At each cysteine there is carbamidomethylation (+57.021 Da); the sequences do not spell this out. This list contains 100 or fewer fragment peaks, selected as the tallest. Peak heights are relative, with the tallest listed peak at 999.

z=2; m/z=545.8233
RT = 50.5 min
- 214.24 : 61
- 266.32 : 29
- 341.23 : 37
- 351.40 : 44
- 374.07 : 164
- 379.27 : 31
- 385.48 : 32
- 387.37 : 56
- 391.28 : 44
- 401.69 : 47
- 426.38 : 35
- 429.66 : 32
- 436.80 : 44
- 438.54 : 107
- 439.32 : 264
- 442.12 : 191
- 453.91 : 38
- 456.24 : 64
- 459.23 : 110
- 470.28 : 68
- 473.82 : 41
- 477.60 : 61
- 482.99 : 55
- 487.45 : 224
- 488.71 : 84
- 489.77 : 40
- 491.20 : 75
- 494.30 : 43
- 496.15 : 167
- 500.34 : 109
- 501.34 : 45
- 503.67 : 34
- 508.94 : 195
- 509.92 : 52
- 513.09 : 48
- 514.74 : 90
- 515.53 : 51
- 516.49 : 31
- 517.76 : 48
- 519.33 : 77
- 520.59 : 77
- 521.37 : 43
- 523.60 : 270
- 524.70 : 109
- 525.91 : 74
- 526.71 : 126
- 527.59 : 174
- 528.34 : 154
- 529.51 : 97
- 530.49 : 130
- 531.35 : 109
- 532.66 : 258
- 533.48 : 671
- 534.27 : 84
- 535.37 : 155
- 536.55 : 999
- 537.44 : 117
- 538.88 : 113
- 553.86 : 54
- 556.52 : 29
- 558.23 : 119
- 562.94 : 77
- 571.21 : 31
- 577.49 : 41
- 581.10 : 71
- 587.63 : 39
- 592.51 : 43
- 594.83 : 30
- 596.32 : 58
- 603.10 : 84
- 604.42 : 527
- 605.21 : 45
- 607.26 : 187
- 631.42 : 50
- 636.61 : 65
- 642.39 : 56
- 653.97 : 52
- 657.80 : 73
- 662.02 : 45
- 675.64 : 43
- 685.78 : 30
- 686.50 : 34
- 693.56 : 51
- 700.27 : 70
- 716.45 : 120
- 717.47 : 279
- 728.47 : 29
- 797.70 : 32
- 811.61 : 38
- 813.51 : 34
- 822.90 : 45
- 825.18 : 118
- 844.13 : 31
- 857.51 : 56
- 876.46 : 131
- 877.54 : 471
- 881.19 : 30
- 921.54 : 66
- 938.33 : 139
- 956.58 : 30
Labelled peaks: y_2 +IK(+6) 266.32 | y_3 +L 379.27 | y_5 +PG 533.48 | y_6 +A 604.42 | y_7 +L 717.47 | y_8 +C 877.54 | y_8(2+) 439.32 | b_2 +VN 214.24 | b_3 +C 374.07 | b_5 +LA 558.23 | b_9 938.33 | b_4-NH3 470.28 | b_9-NH3 921.54 | a_4 459.23 | p-H2O(2+) 536.55
Assignment: VNCLAPGLIK(+6), high
Modified residues: a heavy SILAC label on K10; Theoretical neutral mass: 1089.6312 Da; Intensity explained: 38%; Bonds covered: 7 of 9

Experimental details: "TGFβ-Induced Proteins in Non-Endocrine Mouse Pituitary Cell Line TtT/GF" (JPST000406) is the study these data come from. This sample is of Mus musculus origin. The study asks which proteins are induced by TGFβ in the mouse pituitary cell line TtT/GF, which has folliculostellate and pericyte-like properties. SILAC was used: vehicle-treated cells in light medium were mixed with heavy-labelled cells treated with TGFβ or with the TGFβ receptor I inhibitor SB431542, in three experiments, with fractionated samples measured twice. Recorded for this sample: strain: TtT/GF; material: cultured cells; silac mix: vehicle (light) and SB431542 TGFβ receptor I inhibitor (heavy); fraction: fraction 14. Protein digestion was performed with trypsin. Measurements were performed with LTQ Orbitrap as the instrument. Fragment masses are of low resolution, good to about 0.5 m/z.